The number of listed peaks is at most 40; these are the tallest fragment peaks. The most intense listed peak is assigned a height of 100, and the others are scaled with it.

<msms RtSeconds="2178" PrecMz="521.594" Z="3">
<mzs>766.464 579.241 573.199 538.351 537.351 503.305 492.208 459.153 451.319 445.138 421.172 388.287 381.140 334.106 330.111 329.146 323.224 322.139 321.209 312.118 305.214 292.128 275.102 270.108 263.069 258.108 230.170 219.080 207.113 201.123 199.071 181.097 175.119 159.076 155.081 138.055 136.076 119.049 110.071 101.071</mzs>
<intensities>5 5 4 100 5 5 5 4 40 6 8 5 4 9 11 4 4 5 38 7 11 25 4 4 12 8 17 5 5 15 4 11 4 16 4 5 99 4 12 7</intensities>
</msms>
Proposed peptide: SAYQEAM(+15.99)DISK(+304.21), probability 99%
Modifications: oxidation on M7 and a TMTpro tag on K11
Elemental formula: C60[13C]7H108N14[15N]2O24S
Matched intensity: 70%
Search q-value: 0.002
Neutral mass: 1561.760 Da
Order not fixed by the main ion series: S1-A2, Q4-E5, A6-M7, D8-I9
Annotated peaks: imm. Q 101.071; imm. Y 136.076; b2 159.076; IS internal 201.123; AM(+15.99) internal 219.080; QE internal 258.108; M(+15.99)D internal 263.069; YQ internal 292.128; tag ion 305.214; b3 322.139; QEA internal 329.146; AM(+15.99)D internal 334.106; YQE internal 421.172; y1 451.319; AYQE internal 492.208; y2 538.351; b5 579.241; y4 766.464

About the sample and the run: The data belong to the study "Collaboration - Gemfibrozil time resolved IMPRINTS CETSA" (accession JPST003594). This one is from Homo sapiens. Conditions of this sample: strain: PC3; fraction: 18. Peptides were produced with trypsin as the protease. Measured on Q Exactive (HCD).